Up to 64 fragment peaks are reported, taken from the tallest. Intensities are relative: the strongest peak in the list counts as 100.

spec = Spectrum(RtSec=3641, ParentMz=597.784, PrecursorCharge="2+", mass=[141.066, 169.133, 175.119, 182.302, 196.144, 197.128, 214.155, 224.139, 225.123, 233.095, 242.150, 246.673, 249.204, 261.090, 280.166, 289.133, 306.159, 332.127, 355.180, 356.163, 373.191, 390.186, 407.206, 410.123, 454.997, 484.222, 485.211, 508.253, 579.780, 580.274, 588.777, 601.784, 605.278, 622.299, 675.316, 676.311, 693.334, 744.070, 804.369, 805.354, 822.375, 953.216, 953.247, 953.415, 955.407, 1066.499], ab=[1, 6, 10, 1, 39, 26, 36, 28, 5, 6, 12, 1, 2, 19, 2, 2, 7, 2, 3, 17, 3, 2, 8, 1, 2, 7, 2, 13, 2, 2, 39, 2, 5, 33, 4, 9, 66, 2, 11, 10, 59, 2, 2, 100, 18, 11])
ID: QLMEANTTMR
How sure: almost certain
Chemical formula: C47H83N15O17S2; Monoisotopic mass: 1193.5533 Da; Intensity explained: 81%; Cleavages seen: 9 of 9; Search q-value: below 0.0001; Taxon: Bdellovibrio bacteriovorus; Precursor neutral mass: 1193.553 Da
Labelled peaks:
953.415 y8+
693.334 y6+
822.375 y7+
588.777 precursor-H2O++
214.155 a2+
622.299 y5+
224.139 b2-H2O+
261.090 internal ME
356.163 b3-NH3+
508.253 y4+
242.150 b2+
804.369 y7-H2O+
1066.499 y9+
175.119 y1+
805.354 y7-NH3+
676.311 y6-NH3+
407.206 y3+
306.159 y2+
484.222 b4-H2O+
233.095 internal TM
225.123 b2-NH3+
373.191 b3+
355.180 b3-H2O+
332.127 internal MEA
485.211 b4-NH3+
289.133 y2-NH3+

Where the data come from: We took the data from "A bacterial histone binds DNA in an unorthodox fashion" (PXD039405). Recorded for this sample: organism: Bdellovibrio bacteriovorus; material: cells; extract: whole cell extract; method: Q Exactive, HCD, 120 min gradient. Proteins were subjected to digestion with trypsin. The experiment used HCD for fragmentation.